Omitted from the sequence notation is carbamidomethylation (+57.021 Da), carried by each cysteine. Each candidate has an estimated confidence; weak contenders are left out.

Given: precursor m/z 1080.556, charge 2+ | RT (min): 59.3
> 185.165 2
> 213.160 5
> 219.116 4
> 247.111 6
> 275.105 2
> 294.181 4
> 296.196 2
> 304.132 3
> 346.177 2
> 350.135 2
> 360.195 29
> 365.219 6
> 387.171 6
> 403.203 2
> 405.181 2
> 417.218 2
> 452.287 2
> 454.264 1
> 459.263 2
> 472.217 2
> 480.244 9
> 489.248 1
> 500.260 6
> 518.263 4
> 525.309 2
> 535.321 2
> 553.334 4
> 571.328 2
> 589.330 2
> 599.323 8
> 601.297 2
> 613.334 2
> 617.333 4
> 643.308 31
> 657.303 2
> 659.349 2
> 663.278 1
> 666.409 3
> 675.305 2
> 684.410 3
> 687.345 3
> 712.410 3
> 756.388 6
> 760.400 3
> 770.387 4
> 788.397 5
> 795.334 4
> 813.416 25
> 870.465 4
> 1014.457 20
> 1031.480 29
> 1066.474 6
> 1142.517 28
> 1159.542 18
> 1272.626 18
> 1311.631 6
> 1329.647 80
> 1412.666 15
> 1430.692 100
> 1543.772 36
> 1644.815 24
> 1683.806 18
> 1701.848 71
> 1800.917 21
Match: IVM[Oxidation]VGTLTGLQW[Dioxidation]GIYDAFK [90%]
Modified residues: oxidation on M3 and dioxidation on W12 | Formula: C100H154N22O29S | Calculated monoisotopic mass: 2159.0973 Da | Explained intensity: 85% | Cleavages seen: 16 of 18 | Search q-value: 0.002 | Neutral mass: 2159.097 Da | Stretches of unproven order: I1-V2, F18-K19
Fragment matches: [(185.165, "a2"), (213.160, "b2"), (219.116, "internal-VM[Oxidation]-CO"), (247.111, "internal-VM[Oxidation]"), (294.181, "y2"), (296.196, "b3-CH4SO"), (304.132, "internal-M[Oxidation]VG"), (346.177, "internal-VM[Oxidation]V"), (350.135, "internal-YDA"), (360.195, "b3"), (365.219, "y3"), (403.203, "internal-VM[Oxidation]VG"), (405.181, "internal-M[Oxidation]VGT"), (452.287, "b5-CH4SO"), (459.263, "b4"), (480.244, "y4"), (553.334, "b6-CH4SO"), (599.323, "b6-H2O"), (617.333, "b6"), (643.308, "y5"), (712.410, "b7-H2O"), (756.388, "y6"), (813.416, "y7"), (1014.457, "y8-NH3"), (1031.480, "y8"), (1142.517, "y9-NH3"), (1159.542, "y9"), (1272.626, "y10"), (1311.631, "y11-H2O"), (1329.647, "y11"), (1430.692, "y12"), (1543.772, "y13"), (1644.815, "y14"), (1701.848, "y15"), (1800.917, "y16")]

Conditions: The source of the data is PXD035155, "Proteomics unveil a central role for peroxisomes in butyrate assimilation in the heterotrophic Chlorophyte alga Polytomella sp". Origin (species): Polytomella sp. SAG 198.80. The sample: strain: SAG 198.80; material: cells; medium: HAP medium with acetate (1 gC/L); time: exponential growth phase. The digestion used trypsin. Mass spectrometer: Q Exactive HF.